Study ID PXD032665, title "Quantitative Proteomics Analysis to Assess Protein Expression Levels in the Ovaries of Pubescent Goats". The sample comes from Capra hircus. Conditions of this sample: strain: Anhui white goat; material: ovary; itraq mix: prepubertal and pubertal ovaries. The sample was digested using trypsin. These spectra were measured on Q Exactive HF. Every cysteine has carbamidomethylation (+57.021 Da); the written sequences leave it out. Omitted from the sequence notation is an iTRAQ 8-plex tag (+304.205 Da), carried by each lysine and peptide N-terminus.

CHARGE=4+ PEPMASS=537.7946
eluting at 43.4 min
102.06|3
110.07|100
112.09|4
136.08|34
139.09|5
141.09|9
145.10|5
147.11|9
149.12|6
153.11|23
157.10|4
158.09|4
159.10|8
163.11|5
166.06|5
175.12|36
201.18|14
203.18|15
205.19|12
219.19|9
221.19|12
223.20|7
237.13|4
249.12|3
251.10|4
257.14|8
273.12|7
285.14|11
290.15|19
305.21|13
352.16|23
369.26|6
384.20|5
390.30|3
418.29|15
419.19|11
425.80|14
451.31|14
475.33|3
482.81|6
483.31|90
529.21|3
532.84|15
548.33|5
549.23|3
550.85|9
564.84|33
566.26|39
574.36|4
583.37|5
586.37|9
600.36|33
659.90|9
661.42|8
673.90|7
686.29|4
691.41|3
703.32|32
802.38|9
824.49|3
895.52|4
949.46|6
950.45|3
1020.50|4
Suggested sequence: LKDYAFVHFEDR
Confidence: 99%
PTMs: only the fixed ones; Theoretical neutral mass: 2147.1625 Da; Intensity explained: 68%; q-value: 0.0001; Measured neutral mass: 2147.149 Da; Order taken from the database: none
Peak annotations:
102.06: imm. E
110.07: imm. H
112.09: imm. R-NH3
136.08: imm. Y
158.09: y1-NH3
175.12: y1
237.13: int VH
257.14: int HF-CO
273.12: y2-NH3
285.14: int HF
290.15: y2
352.16: y5++
384.20: int FVH
390.30: a1
418.29: b1
419.19: y3
425.80: b2++
483.31: b3++
529.21: int HFED
548.33: int KD
549.23: y4-NH3
564.84: b4++
566.26: y4
600.36: b5++
673.90: b6++
686.29: y5-NH3
703.32: y5
802.38: y6
949.46: y7
1020.50: y8